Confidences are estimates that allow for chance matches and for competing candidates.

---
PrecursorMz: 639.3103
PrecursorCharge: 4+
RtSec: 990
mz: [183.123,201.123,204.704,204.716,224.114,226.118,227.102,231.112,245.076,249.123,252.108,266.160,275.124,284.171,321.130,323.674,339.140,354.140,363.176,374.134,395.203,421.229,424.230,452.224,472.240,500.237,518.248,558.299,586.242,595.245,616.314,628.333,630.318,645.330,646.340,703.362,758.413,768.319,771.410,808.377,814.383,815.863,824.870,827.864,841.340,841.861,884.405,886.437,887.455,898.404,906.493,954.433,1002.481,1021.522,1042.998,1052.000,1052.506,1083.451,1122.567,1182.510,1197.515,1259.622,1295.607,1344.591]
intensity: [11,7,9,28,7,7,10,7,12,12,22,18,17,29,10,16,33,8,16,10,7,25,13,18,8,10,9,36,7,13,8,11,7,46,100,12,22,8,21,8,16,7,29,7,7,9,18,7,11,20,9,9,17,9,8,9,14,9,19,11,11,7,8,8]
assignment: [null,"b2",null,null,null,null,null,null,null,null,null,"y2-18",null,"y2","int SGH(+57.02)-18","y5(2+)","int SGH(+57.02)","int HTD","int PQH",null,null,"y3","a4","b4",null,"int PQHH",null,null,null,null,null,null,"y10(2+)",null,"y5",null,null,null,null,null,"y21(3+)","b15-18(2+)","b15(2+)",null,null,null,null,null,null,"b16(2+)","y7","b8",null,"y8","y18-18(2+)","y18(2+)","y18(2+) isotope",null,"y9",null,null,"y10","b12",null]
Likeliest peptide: LSGH(+57.02)PEFEAGNVHTDFIPQHHK (70%)
Neutral mass: 2553.212 Da

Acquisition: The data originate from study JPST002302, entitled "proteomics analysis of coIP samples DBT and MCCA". The sample was taken from Mus musculus. Recorded for this sample: treatment: anti-MCCA antibody pull-down. Proteins were subjected to digestion with trypsin. MS instrument: Q Exactive | fragmentation: HCD.